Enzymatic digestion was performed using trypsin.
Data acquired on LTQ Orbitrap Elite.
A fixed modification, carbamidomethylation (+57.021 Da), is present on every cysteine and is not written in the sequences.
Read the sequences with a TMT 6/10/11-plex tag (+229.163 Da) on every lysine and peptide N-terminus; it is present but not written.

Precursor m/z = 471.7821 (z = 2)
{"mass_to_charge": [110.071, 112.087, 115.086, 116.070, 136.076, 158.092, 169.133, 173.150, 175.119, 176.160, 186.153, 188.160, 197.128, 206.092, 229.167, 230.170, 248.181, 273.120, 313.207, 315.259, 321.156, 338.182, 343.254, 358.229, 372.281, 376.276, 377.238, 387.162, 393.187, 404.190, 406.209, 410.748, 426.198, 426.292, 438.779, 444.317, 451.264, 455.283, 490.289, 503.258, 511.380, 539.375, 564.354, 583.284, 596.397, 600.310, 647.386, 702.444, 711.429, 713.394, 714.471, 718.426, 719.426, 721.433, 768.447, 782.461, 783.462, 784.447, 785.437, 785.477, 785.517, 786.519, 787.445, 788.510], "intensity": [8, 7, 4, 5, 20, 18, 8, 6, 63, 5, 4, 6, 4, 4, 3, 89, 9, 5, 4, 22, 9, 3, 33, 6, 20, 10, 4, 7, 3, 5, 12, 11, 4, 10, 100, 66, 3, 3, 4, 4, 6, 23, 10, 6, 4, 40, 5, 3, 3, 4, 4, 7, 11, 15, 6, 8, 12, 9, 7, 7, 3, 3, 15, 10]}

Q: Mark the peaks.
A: immonium R-NH3 at 112.087, y(1)-NH3 at 158.092, y(1) at 175.119, cleaved tag at 230.170, y(2)-NH3 at 273.120, a(1) at 315.259, b(1) at 343.254, y(4)-NH3 at 387.162, y(4) at 404.190, PVGGD internal at 426.198, y(5) at 503.258, a(3) at 511.380, b(3) at 539.375, y(6)-NH3 at 583.284, b(4) at 596.397, y(6) at 600.310, b(6) at 768.447

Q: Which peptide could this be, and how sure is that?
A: LPVGGDR - very high, 98%

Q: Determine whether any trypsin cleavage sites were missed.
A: The peptide contains none.